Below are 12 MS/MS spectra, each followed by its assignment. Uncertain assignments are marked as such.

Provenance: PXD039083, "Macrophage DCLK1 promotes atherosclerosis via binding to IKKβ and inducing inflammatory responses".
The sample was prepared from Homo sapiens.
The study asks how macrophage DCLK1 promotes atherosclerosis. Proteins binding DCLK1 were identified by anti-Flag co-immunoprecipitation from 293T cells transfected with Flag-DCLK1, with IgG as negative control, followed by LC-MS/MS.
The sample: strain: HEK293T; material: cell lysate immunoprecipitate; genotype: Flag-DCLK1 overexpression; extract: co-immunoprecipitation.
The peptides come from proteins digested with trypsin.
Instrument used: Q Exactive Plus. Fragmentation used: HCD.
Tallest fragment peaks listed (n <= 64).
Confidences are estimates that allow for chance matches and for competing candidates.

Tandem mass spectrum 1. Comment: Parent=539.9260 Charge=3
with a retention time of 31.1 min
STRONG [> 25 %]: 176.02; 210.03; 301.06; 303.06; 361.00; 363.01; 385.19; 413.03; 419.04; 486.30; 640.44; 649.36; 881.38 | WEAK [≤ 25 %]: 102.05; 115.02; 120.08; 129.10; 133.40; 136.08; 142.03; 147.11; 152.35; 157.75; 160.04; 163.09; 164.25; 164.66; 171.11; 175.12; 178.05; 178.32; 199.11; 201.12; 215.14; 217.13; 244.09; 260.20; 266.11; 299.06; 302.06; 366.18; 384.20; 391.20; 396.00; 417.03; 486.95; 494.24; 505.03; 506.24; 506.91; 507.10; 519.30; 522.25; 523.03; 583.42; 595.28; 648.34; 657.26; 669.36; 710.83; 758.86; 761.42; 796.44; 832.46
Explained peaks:
y1	147.11
y3	391.20
y4	519.30
y5	648.34
y6	761.42
y7	832.46
y13^2+	758.86
y13^3+	506.24
b2	199.11
b6	657.26
y1-H2O	129.10
a2	171.11
immonium E	102.05
immonium F	120.08
Suggested sequence: TPEVDDEALEKFD[-18.0106]K [0.35] / something unlisted [0.65]

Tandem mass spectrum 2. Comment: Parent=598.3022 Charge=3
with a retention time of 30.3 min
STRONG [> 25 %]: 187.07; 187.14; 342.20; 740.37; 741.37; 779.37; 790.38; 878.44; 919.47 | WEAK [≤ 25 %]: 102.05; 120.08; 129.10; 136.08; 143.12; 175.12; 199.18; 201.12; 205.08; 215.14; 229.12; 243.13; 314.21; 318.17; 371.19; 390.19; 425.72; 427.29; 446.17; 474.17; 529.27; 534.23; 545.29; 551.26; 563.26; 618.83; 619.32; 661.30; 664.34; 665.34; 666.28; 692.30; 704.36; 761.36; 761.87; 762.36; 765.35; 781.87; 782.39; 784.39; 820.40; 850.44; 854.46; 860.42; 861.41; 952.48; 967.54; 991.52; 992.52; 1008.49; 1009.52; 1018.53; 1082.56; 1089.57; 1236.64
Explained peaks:
y1	175.12
y4	563.26
y5	692.30
y6	820.40
y7	919.47
y8	1018.53
y9	1089.57
y9^2+	545.29
y10	1236.64
y10^2+	618.83
y12^2+	704.36
y13^2+	761.87
y14^2+	790.38
y14-NH3^2+	781.87
immonium E	102.05
immonium F	120.08
y10^2+ isotope	619.32
Suggested sequence: VIGDGNFAVVKEC[+57.0215]IDR with an M+1 precursor [0.90]
Mods: carbamidomethylation on C13 | Molecular formula: C77H126N22O25S | Bonds covered: 11 of 15

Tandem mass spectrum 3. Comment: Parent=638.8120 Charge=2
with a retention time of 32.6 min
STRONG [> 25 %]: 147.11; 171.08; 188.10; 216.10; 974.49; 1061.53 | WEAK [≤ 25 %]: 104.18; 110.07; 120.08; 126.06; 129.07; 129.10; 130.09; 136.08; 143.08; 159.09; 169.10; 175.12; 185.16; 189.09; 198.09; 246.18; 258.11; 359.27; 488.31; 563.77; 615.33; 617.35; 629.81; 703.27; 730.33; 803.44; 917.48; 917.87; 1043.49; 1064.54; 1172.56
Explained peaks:
y1	147.11
y2	246.18
y3	359.27
y4	488.31
y5	617.35
y6	803.44
y7	917.48
y8	974.49
y9	1061.53
b2	216.10
y1-H2O	129.10
y1-NH3	130.09
b2-H2O	198.09
a2	188.10
precursor-H2O^2+	629.81
TS-H2O internal	171.08
TS internal	189.09
immonium W	159.09
Suggested sequence: NTSGNWEELVK [0.99]
Mods: none | Molecular formula: C55H85N15O20 | Mass error: -0.1 ppm | Bonds covered: 9 of 10

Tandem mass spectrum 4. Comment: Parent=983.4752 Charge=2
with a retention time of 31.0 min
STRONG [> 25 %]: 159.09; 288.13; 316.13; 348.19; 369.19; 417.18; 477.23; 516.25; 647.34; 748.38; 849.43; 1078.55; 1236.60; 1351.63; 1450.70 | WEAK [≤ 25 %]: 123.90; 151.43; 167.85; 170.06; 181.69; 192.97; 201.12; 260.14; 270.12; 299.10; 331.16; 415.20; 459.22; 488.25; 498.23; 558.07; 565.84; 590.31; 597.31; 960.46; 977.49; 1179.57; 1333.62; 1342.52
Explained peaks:
y3	348.19
y4	477.23
y5	590.31
y6	647.34
y7	748.38
y8	849.43
y9	977.49
y10	1078.55
y12	1236.60
y13	1351.63
y14	1450.70
b2	201.12
b4	516.25
y3-NH3	331.16
y4-H2O	459.22
y9-NH3	960.46
y13-H2O	1333.62
b3-H2O	369.19
b4-H2O	498.23
b5-H2O	597.31
a4	488.25
TW-CO internal	260.14
TW-H2O internal	270.12
TW internal	288.13
WE internal	316.13
WEV internal	415.20
TWE internal	417.18
immonium W	159.09
Suggested sequence: VTWEVDGTTQTTGIENSK [0.99]
Mods: none | Molecular formula: C83H132N22O33 | Mass error: +1.6 ppm | Bonds covered: 12 of 17

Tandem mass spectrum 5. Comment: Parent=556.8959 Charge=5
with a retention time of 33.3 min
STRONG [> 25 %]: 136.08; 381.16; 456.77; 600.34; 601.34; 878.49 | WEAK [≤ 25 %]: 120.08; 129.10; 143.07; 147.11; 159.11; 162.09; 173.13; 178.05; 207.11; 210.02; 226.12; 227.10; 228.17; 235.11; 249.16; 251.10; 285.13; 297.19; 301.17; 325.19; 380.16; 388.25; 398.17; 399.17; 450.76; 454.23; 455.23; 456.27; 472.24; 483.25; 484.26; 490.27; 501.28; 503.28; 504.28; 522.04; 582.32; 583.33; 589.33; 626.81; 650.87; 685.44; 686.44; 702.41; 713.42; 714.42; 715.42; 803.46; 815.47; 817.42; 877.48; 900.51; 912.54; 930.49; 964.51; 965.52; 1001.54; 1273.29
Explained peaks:
y1	147.11
y6	702.41
y7	817.42
y8	930.49
y9	1001.54
y9^2+	501.28
y12^2+	650.87
b2	285.13
b2^2+	143.07
b3	399.17
b12^2+	626.81
y1-H2O	129.10
b3-H2O	381.16
immonium F	120.08
Suggested sequence: HFNTGPKPNSTAAGVSVIALDHGFTIK with an M+1 precursor [0.90]
Mods: none | Molecular formula: C125H195N35O37 | Bonds covered: 9 of 26

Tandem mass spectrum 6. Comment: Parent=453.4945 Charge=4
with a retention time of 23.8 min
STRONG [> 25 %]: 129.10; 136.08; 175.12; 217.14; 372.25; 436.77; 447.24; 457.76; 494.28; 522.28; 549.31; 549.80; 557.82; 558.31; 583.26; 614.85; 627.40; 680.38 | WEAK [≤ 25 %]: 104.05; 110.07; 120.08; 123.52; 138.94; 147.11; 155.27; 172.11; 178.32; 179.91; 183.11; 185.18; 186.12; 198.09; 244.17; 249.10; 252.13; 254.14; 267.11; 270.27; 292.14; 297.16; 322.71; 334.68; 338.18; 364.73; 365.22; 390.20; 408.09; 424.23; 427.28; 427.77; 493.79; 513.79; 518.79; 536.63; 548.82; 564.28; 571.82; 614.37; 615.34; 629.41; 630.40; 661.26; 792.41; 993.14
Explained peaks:
y1	175.12
y5^2+	322.71
y6^2+	372.25
y7^2+	436.77
y8^2+	494.28
y9^2+	558.31
y10^2+	614.85
y11^2+	680.38
b2	186.12
b5	583.26
b5^2+	292.14
y3-NH3	427.28
y5-NH3	627.40
y7-H2O^2+	427.77
y9-H2O^2+	549.31
y9-NH3^2+	549.80
b3-H2O	297.16
EH-H2O internal	249.10
EH internal	267.11
immonium M	104.05
immonium H	110.07
Suggested sequence: GKEHMIQN[+0.9840]EVSILRR [0.90] / GKEHMIQ[+0.9840]NEVSILRR [0.10]
Positional isomers that this scan does not fully resolve.
Mods: deamidation on N8 | Molecular formula: C76H131N25O24S | Mass error: -1.7 ppm | Bonds covered: 9 of 14

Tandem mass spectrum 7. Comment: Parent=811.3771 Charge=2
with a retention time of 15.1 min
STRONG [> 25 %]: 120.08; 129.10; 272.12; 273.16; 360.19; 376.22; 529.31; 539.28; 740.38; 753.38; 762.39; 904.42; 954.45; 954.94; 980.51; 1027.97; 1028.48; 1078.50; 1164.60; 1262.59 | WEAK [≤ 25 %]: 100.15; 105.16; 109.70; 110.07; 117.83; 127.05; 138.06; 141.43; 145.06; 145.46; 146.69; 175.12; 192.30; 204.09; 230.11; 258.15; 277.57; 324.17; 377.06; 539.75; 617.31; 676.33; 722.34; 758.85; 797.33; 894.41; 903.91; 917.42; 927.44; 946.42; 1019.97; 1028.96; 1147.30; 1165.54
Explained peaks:
y1	175.12
y5	529.31
y8	894.41
y10	1078.50
y10^2+	539.75
y11	1165.54
y12	1262.59
b2	145.06
b3	273.16
b4	360.19
y10-H3PO4	980.51
y12-H3PO4	1164.60
b2-H2O	127.05
precursor-H3PO4^2+	762.39
GSL internal	258.15
SPS internal	272.12
Suggested sequence: SGKSPSPSPTS[+79.9663]PGSLR [0.85] / something unlisted [0.15]
Mods: phosphorylation on S11 | Molecular formula: C64H109N20O27P | Mass error: -6.9 ppm | Bonds covered: 8 of 15

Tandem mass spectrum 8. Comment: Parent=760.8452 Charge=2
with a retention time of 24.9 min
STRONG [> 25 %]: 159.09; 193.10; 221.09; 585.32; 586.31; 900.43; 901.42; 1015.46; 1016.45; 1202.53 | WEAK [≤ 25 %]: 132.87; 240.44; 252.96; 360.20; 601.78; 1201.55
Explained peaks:
y3	360.20
y5	585.32
y9	900.43
y10	1015.46
y11	1201.55
b2	221.09
a2	193.10
immonium W	159.09
Suggested sequence: GYVWN[+0.9840]GGSNPQANR [0.50] / GYVWNGGSN[+0.9840]PQANR [0.20] / GYVWNGGSNPQ[+0.9840]ANR [0.15] / something unlisted [0.15]
Positional isomers that this scan does not fully resolve.

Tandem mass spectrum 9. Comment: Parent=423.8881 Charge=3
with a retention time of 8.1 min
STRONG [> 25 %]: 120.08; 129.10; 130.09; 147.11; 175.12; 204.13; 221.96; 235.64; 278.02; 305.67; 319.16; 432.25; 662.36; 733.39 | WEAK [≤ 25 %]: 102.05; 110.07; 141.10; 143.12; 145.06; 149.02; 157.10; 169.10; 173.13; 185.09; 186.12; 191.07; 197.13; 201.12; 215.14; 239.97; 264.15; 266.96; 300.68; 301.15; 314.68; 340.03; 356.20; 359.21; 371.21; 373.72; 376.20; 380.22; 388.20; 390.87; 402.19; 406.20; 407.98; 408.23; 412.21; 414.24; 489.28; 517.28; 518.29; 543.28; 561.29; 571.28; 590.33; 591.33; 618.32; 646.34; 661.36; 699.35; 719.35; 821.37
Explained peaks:
y1	147.11
y2	204.13
y3	319.16
y4	432.25
y5	561.29
y7	719.35
y10^2+	571.28
b2^2+	129.10
y1-NH3	130.09
y2-H2O	186.12
y3-H2O	301.15
y4-H2O	414.24
y5-H2O	543.28
immonium E	102.05
immonium F	120.08
Suggested sequence: KKFM[+15.9949]GTELN[+0.9840]GK [0.99]
Mods: oxidation on M4 and deamidation on N9 | Molecular formula: C55H92N14O18S | Mass error: -0.8 ppm | Bonds covered: 8 of 10

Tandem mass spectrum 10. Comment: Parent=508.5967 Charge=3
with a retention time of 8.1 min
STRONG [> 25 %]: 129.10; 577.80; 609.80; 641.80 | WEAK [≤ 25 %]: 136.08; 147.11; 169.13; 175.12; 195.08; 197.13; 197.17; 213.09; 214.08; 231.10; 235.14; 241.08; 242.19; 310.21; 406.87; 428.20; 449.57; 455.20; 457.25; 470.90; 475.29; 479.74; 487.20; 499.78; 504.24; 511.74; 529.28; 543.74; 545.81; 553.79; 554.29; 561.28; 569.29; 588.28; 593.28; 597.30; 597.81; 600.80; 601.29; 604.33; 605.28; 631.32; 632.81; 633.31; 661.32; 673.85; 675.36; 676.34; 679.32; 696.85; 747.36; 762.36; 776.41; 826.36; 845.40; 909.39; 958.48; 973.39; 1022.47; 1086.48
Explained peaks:
y1	175.12
y5	679.32
y7	973.39
y7^2+	487.20
y8	1086.48
y8^2+	543.74
y9^2+	593.28
y10^2+	641.80
y10^3+	428.20
y11^3+	470.90
b2	242.19
y7-CH4SO	909.39
y7-CH4SO^2+	455.20
y8-CH4SO	1022.47
y8-CH4SO^2+	511.74
y9-CH4SO^2+	561.28
y10-CH4SO^2+	609.80
y11-H2O^2+	696.85
Suggested sequence: IKPVLMM[+31.9898]NKM[+15.9949]DR [0.50] / IKPVLM[+31.9898]MNKM[+15.9949]DR [0.30] / IKPVLM[+31.9898]M[+15.9949]NKMDR [0.05]
Positional isomers that this scan does not fully resolve.

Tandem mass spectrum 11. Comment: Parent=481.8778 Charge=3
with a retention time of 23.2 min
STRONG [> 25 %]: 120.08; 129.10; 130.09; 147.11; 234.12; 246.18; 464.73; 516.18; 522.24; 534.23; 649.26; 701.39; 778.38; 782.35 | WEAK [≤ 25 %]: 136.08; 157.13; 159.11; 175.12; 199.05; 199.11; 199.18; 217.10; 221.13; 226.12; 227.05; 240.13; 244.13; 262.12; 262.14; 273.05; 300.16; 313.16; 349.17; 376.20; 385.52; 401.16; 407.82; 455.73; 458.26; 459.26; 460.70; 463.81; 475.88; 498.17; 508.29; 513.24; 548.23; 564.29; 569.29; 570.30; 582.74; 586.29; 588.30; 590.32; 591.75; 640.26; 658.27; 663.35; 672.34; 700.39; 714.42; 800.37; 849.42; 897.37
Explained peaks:
y1	147.11
y2	262.14
y3	349.17
y7^2+	464.73
y8^2+	522.24
y9^2+	586.29
b2	273.05
b4	516.18
b6^2+	401.16
b8^2+	548.23
b9^2+	591.75
b10^2+	649.26
y1-H2O	129.10
y1-NH3	130.09
y2-H2O	244.13
y5-H2O^2+	313.16
y7-H2O^2+	455.73
y8-H2O^2+	513.24
b4-H2O	498.17
b9-H2O^2+	582.74
b10-H2O^2+	640.26
precursor-H2O^3+	475.88
immonium F	120.08
Suggested sequence: C[+39.9949]EKDERFFSDK [0.75] / something unlisted [0.25]

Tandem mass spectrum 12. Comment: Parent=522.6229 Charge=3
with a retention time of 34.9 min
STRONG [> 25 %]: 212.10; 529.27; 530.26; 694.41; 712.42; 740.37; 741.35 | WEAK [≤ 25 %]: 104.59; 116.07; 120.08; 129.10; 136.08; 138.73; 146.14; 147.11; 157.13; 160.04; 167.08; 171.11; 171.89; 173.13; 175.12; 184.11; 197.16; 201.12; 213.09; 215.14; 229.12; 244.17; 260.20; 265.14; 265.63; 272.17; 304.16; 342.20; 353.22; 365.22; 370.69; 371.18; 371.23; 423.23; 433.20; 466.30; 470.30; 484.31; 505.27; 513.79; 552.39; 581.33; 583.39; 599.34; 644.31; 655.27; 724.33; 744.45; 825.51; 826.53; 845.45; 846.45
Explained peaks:
y1	175.12
y2	304.16
y3	433.20
y4	530.26
y4^2+	265.63
y5	644.31
y6	741.35
y6^2+	371.18
b3	371.23
b4	484.31
b5	599.34
b6	712.42
b7	825.51
y6-NH3	724.33
b3-H2O	353.22
b4-H2O	466.30
b5-H2O	581.33
b6-H2O	694.41
a2	215.14
PN-CO internal	184.11
ID-CO internal	201.12
PN internal	212.10
ID internal	229.12
IDI internal	342.20
LKID internal	470.30
Suggested sequence: ELKIDIIPNPQ[+0.9840]ER [0.95] / ELKIDIIPN[+0.9840]PQER [0.05]
Positional isomers that this scan does not fully resolve.
Mods: deamidation on Q11 | Molecular formula: C69H116N18O23 | Mass error: +0.5 ppm | Bonds covered: 10 of 12